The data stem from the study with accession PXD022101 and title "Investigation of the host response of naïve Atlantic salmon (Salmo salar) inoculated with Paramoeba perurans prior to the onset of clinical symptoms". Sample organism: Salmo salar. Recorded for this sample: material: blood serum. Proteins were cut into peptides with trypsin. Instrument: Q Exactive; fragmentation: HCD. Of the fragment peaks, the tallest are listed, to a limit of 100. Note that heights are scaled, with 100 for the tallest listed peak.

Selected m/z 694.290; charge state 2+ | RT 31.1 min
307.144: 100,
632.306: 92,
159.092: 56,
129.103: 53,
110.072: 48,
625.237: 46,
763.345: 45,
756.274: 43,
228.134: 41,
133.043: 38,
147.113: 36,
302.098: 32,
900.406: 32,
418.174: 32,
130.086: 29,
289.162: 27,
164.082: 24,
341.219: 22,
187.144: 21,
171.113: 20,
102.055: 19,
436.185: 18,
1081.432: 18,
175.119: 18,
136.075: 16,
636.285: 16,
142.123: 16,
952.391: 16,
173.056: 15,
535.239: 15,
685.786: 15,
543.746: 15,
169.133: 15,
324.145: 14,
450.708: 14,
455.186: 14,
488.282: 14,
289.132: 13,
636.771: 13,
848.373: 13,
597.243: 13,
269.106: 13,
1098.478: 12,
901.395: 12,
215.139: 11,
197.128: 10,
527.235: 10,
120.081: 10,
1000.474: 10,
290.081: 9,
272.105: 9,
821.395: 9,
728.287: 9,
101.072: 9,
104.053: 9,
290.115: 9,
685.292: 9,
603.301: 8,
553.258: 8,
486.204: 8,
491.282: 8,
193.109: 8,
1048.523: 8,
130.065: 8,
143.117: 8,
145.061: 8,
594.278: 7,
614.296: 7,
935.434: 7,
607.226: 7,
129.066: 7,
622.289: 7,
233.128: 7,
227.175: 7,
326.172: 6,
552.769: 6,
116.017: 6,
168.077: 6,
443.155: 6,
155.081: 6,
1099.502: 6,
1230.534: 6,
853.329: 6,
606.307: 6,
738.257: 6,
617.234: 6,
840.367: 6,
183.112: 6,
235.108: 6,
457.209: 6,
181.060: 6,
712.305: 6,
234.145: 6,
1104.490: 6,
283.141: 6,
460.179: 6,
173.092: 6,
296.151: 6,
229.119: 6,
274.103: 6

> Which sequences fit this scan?
N(deam)GEWHMPVEC(cam)K
Certainty: 0.99
Alternatives: none close

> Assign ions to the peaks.
Imm-E	102.055
Imm-M	104.053
Imm-H	110.072
y1-H2O	129.103
y1-NH3	130.086
Imm-C(cam)	133.043
a2	145.061
y1	147.113
Imm-W	159.092
internal-PV-CO	169.133
b2	173.056
internal-PV	197.128
internal-VE	229.119
internal-HM	269.106
a3	274.103
y2-H2O	289.132
internal-EC(cam)	290.081
y2-NH3	290.115
internal-WH-CO	296.151
b3	302.098
y2	307.144
internal-WH	324.145
internal-PVE	326.172
y3-H2O	418.174
y3	436.185
y7++	450.708
internal-WHM	455.186
internal-MPVE	457.209
internal-PVEC(cam)	486.204
y8-NH3++	535.239
y8++	543.746
a5	597.243
b5-H2O	607.226
y5-H2O	614.296
b5	625.237
y5	632.306
y10++	636.771
precursor-H2O++	685.292
precursor-NH3++	685.786
a6	728.287
b6-H2O	738.257
b6	756.274
y6	763.345
b7	853.329
y7	900.406
b8	952.391
b9	1081.432

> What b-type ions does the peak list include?
b2, b3, b5, b6, b7, b8 and b9.